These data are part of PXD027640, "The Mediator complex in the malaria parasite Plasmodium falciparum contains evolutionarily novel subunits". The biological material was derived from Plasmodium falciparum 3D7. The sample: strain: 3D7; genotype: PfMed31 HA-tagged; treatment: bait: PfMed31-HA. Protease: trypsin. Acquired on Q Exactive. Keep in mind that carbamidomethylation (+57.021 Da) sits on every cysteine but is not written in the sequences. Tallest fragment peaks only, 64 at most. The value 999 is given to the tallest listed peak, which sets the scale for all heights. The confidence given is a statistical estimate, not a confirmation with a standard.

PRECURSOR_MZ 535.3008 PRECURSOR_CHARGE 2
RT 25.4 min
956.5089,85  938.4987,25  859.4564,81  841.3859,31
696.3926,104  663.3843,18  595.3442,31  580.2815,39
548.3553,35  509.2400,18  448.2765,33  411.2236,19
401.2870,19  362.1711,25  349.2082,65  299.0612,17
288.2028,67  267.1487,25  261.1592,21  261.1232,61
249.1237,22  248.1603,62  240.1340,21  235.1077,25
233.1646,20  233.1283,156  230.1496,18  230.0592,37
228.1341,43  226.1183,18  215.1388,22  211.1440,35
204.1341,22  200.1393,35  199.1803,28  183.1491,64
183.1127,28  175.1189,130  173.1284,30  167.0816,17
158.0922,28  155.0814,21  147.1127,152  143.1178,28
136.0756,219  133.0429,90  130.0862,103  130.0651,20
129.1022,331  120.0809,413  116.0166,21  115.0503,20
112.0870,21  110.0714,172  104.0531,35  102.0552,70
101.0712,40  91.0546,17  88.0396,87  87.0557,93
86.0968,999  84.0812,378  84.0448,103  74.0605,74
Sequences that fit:
1) IPYTFVTTK	99%
Mods: none
Molecular formula: C52H80N10O14
Calculated mass: 1068.5855 Da
Backbone bonds with an ion: 8 of 8
Residues whose order the peaks leave open: none
Annotation:
74.0605	immonium T
84.0812	immonium K-NH3
86.0968	immonium L/I
120.0809	immonium F
129.1022	y1-H2O
130.0862	y1-NH3
136.0756	immonium Y
147.1127	y1
183.1491	a2
211.1440	b2
230.1496	y2-H2O
233.1283	internal PY-CO
248.1603	y2
249.1237	internal TF
261.1232	internal PY
349.2082	y3
362.1711	internal PYT
448.2765	y4
509.2400	internal PYTF
595.3442	y5
696.3926	y6
859.4564	y7
938.4987	y8-H2O
956.5089	y8